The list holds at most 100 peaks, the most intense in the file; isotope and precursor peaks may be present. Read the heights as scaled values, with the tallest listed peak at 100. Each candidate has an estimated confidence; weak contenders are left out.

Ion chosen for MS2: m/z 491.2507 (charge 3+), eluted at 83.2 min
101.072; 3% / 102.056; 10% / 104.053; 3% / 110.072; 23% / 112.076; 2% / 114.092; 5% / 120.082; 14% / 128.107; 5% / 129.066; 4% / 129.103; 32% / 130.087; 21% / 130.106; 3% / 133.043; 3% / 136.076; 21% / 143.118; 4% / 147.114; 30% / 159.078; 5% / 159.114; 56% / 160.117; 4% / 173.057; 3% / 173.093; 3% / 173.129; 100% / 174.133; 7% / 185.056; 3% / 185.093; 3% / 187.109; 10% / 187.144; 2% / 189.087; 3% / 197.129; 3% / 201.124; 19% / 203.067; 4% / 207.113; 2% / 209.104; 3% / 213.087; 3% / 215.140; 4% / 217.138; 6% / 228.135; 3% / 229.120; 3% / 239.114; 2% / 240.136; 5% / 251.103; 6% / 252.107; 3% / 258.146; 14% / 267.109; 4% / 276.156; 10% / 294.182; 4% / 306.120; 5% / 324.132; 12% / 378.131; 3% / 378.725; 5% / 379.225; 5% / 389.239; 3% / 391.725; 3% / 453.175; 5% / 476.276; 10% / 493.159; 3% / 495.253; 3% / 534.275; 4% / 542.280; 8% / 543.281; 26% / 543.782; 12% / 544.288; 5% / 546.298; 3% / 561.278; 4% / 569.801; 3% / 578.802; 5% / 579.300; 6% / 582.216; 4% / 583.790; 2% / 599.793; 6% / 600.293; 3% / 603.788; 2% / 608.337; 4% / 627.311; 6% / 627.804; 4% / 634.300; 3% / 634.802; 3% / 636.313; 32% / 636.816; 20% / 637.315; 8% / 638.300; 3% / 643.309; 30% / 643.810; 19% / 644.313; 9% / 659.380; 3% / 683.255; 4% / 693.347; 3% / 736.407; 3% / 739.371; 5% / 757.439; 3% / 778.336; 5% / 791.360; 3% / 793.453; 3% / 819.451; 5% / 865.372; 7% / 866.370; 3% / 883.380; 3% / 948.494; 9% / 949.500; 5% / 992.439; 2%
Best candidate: SLDAHEETISIEK
ID confidence: confident
Other possibilities: none found
Mods: none; Elemental formula: C62H102N16O25; Error: +6.8 ppm; Matched intensity: 58%; Bonds covered: 10 of 12; Protein's organism: Homo sapiens; Neutral mass: 1470.730 Da; Residues the ladder does not order: S1-L2, E7-T8
Peak labels:
147.114: y1
276.156: y2
389.239: y3
476.276: y4
819.451: y7
948.494: y8
543.281: y9^2
578.802: y10^2
636.313: y11^2
201.124: b2
883.380: b8
129.103: y1-H2O
130.087: y1-NH3
258.146: y2-H2O
534.275: y9-H2O^2
569.801: y10-H2O^2
627.311: y11-H2O^2
627.804: y11-NH3^2
865.372: b8-H2O
173.129: a2
187.144: int. TI-CO
197.129: int. TI-H2O
209.104: int. AH
215.140: int. TI
229.120: int. LD
239.114: int. HE-CO
267.109: int. HE
324.132: int. DAH
453.175: int. DAHE
102.056: imm. E
110.072: imm. H
130.106: y1-H2O isotope
174.133: a2 isotope
543.782: y9^2 isotope
544.288: y9^2 2nd isotope
579.300: y10^2 isotope
636.816: y11^2 isotope
637.315: y11^2 2nd isotope
866.370: b8-H2O isotope
949.500: y8 isotope

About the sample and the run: organism=Homo sapiens. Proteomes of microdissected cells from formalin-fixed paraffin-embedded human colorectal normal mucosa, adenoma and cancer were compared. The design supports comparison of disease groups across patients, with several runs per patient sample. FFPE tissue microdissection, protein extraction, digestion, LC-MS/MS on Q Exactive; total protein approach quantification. Sample conditions: material: colorectal tissue, microdissected cells (FFPE); clinical group: adenoma. Peptide fragmentation: HCD.